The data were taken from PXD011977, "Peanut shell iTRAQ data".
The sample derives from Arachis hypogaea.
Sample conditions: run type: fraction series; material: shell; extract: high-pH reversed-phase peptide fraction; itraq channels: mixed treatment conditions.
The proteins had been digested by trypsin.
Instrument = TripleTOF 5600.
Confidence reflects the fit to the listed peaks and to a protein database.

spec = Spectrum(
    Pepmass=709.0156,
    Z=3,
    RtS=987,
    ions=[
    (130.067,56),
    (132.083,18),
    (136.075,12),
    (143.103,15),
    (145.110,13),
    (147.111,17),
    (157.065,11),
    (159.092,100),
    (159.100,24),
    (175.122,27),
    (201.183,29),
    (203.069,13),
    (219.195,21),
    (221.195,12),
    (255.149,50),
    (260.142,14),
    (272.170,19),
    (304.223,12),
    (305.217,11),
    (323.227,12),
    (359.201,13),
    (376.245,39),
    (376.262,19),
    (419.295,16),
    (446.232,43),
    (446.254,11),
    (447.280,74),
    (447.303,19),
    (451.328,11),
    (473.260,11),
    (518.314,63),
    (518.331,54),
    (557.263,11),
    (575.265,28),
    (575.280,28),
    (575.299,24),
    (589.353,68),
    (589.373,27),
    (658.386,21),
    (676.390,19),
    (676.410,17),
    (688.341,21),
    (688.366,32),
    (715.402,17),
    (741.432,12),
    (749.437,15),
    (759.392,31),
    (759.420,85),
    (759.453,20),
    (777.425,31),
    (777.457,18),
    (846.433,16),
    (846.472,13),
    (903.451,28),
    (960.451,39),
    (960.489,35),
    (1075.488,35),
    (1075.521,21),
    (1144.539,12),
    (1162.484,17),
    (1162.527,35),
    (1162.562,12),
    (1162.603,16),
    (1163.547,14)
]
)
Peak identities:
175.12	y1 +R
272.17	y2 +P
359.20	y3 +S
446.23	y4 +S
575.28	y5 +E
688.37	y6 +I
759.39	y7 +A
846.43	y8 +S
903.45	y9 +G
960.49	y10 +G
1075.49	y11 +D
1162.53	y12 +S
376.25	b1 +[iTRAQ8plex]-A
447.28	b2 +A
518.33	b3 +A
589.35	b4 +A
676.39	b5 +S
777.43	b6 +T
255.15	y2-NH3
557.26	y5-H2O
1144.54	y12-H2O
658.39	b5-H2O
759.42	b6-H2O
419.30	a2
749.44	a6
159.09	Imm-W
Possible sequences:
* [iTRAQ8plex]-AAAASTWSDGGSAIESSPR: 99%
Calculated monoisotopic mass: 2124.0390 Da | Share of listed intensity explained: 56% | Bond coverage: 18 of 18 | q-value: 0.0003 | Observed mass: 2124.025 Da | Order taken from the database: none